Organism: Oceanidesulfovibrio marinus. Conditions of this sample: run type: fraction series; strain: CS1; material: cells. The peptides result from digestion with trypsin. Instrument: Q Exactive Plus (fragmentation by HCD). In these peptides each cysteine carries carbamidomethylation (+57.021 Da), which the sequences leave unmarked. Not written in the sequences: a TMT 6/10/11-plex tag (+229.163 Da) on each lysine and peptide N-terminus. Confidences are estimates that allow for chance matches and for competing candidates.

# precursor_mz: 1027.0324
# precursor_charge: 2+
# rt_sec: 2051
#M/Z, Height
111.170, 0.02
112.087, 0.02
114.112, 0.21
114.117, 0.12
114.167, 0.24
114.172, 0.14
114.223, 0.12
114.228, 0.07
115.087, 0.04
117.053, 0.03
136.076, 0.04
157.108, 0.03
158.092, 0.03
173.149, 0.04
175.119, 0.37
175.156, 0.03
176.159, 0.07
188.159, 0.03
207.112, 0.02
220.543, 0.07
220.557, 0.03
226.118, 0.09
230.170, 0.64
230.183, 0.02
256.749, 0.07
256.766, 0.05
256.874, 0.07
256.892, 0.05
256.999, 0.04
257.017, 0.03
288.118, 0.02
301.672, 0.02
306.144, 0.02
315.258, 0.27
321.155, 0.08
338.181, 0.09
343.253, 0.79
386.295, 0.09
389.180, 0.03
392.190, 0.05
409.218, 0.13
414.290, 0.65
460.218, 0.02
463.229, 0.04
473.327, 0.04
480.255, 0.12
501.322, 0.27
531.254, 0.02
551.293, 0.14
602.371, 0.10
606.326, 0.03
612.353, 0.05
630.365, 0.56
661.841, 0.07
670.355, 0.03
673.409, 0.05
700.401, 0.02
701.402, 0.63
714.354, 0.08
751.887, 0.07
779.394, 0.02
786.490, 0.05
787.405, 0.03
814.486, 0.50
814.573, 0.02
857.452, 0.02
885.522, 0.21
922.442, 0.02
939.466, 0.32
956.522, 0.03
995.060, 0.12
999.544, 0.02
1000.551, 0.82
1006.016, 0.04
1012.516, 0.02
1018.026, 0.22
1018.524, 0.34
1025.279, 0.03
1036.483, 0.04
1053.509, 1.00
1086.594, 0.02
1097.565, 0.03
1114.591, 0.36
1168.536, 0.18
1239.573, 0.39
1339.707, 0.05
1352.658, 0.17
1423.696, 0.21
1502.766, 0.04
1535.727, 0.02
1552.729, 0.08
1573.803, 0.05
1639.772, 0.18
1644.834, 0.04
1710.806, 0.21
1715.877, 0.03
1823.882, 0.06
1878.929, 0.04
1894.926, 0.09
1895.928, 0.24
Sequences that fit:
1. LASEAIADNPQYAAAYR (0.99)
Mods: only the fixed ones | Chemical formula: C88[13C]4H142N23[15N]O29 | Precursor error: +1.1 ppm | Matched intensity: 81% | Bonds covered: 15 of 16 | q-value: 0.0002 | Taxon: Oceanidesulfovibrio marinus
Peak identities: 175.119 y1 | 338.181 y2 | 409.218 y3 | 480.255 y4 | 551.293 y5 | 714.354 y6 | 939.466 y8 | 1053.509 y9 | 1168.536 y10 | 1239.573 y11 | 1352.658 y12 | 1423.696 y13 | 1552.729 y14 | 1639.772 y15 | 1710.806 y16 | 343.253 b1 | 414.290 b2 | 501.322 b3 | 630.365 b4 | 701.402 b5 | 814.486 b6 | 885.522 b7 | 1000.551 b8 | 1114.591 b9 | 1339.707 b11 | 1502.766 b12 | 1573.803 b13 | 1644.834 b14 | 1715.877 b15 | 1878.929 b16 | 157.108 y1-H2O | 158.092 y1-NH3 | 321.155 y2-NH3 | 392.190 y3-NH3 | 463.229 y4-NH3 | 922.442 y8-NH3 | 1036.483 y9-NH3 | 612.353 b4-H2O | 1097.565 b9-NH3 | 315.258 a1 | 386.295 a2 | 473.327 a3 | 602.371 a4 | 673.409 a5 | 786.490 a6 | 1086.594 a9 | 1018.026 p-H2O++ | 1018.524 p-NH3++ | 226.118 PQ internal | 288.118 ASE internal | 306.144 YAA internal | 389.180 PQY internal | 460.218 PQYA internal | 531.254 PQYAA internal | 112.087 Imm-R-NH3 | 136.076 Imm-Y | 230.170 intact tag